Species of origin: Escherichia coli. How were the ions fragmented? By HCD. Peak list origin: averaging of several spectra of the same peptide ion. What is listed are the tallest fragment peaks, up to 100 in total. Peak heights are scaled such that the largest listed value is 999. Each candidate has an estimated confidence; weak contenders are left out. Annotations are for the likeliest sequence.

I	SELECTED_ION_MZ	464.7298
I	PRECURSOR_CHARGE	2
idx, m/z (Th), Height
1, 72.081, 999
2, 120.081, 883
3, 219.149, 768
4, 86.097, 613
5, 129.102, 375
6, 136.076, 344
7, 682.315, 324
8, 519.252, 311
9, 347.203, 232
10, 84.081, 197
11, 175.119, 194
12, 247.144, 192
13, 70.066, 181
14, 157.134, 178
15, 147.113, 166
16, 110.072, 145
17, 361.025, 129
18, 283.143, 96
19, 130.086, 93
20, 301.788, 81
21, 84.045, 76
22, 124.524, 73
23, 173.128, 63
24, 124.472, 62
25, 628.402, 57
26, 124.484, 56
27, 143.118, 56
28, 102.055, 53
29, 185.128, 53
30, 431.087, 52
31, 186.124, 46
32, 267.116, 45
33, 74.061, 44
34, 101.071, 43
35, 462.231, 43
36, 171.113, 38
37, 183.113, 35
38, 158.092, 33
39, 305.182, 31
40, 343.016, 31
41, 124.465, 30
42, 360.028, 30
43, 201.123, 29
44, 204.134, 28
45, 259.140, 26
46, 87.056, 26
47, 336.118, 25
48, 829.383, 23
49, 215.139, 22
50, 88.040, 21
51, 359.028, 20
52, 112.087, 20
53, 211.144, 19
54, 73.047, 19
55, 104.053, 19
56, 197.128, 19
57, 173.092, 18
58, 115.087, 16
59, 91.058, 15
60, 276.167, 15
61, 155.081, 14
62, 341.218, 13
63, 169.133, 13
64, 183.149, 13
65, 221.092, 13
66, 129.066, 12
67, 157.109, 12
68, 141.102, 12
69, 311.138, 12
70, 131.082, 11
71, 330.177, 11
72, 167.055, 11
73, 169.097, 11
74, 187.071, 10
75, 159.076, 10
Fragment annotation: 175.119 = y1, 276.167 = y2, 347.203 = y3, 462.231 = y4, 519.252 = y5, 682.315 = y6, 829.383 = y7, 247.144 = b2, 157.109 = y1-H2O, 158.092 = y1-NH3, 259.140 = y2-NH3, 330.177 = y3-NH3, 219.149 = a2, 155.081 = internal-AT-H2O, 159.076 = internal-DA-CO, 173.092 = internal-AT, 187.071 = internal-DA, 221.092 = internal-YG, 283.143 = internal-FY-CO, 311.138 = internal-FY, 336.118 = internal-YGD, 72.081 = immonium V, 74.061 = immonium T, 88.040 = immonium D, 112.087 = immonium R-NH3, 120.081 = immonium F, 136.076 = immonium Y
Candidates:
1) VFYGDATR (prob. 99%)
PTMs: none
Molecular formula: C42H61N11O13
Bonds covered: 7 of 7
Organism: Escherichia coli
Order not fixed by the main ion series: none